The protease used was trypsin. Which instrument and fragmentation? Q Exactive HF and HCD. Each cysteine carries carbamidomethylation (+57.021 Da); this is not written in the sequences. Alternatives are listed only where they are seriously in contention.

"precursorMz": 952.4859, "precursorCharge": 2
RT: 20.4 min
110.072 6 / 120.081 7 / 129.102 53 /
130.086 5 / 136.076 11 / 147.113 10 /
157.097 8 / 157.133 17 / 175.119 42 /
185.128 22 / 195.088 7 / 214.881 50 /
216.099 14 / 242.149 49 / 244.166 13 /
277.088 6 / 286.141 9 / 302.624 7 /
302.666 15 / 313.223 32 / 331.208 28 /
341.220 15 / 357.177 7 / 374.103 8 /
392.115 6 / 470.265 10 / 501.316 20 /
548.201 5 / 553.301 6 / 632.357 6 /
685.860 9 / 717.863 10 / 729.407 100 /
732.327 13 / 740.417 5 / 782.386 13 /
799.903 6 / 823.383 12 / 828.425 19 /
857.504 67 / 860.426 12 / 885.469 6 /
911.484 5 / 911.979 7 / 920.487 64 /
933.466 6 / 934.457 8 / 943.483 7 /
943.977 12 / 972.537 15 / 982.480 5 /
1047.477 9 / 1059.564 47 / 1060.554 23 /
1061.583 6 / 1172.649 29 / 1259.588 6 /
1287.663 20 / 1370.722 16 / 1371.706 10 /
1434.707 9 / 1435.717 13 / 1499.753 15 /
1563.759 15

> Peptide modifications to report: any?
Yes, it carries oxidation on M6.

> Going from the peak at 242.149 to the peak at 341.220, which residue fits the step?
Observed difference: 99.071. Matching residue: valine (V). Residue mass: 99.068.

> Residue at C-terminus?
R, that is, arginine.

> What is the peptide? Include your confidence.
ALGVEM[+15.9949]DLSDKPMGLGVR, secure, 99%

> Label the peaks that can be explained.
y1 175.119
y3 331.208
y5 501.316
y6 632.357
y7 729.407
y8 857.504
y9 972.537
y10 1059.564
y11 1172.649
y12 1287.663
y13 1434.707
y13²⁺ 717.863
y14 1563.759
y14²⁺ 782.386
y16²⁺ 860.426
b2 185.128
b3 242.149
b4 341.220
b5 470.265
b7 732.327
b10 1047.477
y13-CH4SO 1370.722
y13-CH4SO²⁺ 685.860
y14-CH4SO 1499.753
y16-CH4SO²⁺ 828.425
b6-CH4SO 553.301
a2 157.133
a4 313.223
prec-CH4SO²⁺ 920.487
prec-H2O²⁺ 943.483
prec-NH3²⁺ 943.977
int GV-CO 129.102
int GV 157.097
int EM[+15.9949] 277.088
int GVE 286.141
int EM[+15.9949]D-H2O 374.103
int EM[+15.9949]D 392.115
y13 isotope 1435.717

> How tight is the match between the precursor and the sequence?
The expected m/z is 952.4844, making the error +1.5 ppm.

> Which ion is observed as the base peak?
The identity of the m/z 729.407 peak is y7: the last 7 residues (PMGLGVR), charge 1+.

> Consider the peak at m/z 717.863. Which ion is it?
m/z 717.863 is labelled y13²⁺, which refers to the last 13 residues (MDLSDKPMGLGVR), charge 2+.